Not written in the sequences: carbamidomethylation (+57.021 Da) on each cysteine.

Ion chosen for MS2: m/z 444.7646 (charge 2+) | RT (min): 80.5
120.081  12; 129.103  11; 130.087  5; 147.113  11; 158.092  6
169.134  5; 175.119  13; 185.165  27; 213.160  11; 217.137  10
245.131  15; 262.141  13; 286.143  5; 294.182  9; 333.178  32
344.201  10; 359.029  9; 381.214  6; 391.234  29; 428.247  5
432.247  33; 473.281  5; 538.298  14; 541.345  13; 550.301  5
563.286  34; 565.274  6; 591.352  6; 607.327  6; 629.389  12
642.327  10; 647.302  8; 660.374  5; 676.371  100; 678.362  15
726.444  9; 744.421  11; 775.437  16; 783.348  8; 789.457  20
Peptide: LVLMVADK 0.99
Mods: none
Molecular formula: C40H73N9O11S
Error: -0.4 ppm
Matched intensity: 58%
Backbone bonds with an ion: 7 of 7
Source protein: Proteasome subunit alpha type 1, putative (BN1205_028775, A0A125YIQ4)
Residues: 108-115
Neutral mass: 887.515 Da
Interpreted peaks: {"147.113": "y1", "262.141": "y2", "333.178": "y3", "432.247": "y4", "563.286": "y5", "676.371": "y6", "775.437": "y7", "213.160": "b2", "129.103": "y1-H2O", "130.087": "y1-NH3", "185.165": "a2", "217.137": "int. LM-CO", "245.131": "int. LM", "286.143": "int. VAD", "344.201": "int. VLM"}

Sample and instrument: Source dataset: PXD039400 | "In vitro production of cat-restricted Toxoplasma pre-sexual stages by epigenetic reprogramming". Species in the dataset: Homo sapiens and Toxoplasma gondii RH. Sample conditions: strain: RH AP2XII-1 mAID / AP2XI-2 mAID; material: infected human foreskin fibroblast cells; genotype: AP2XII-1 and AP2XI-2 conditional double knockdown (auxin-inducible degron); treatment: indole-3-acetic acid (AP2 depletion); time: 48 h; medium: DMEM with 10% fetal bovine serum. Proteolysis: trypsin. Spectrometer: Q Exactive HF.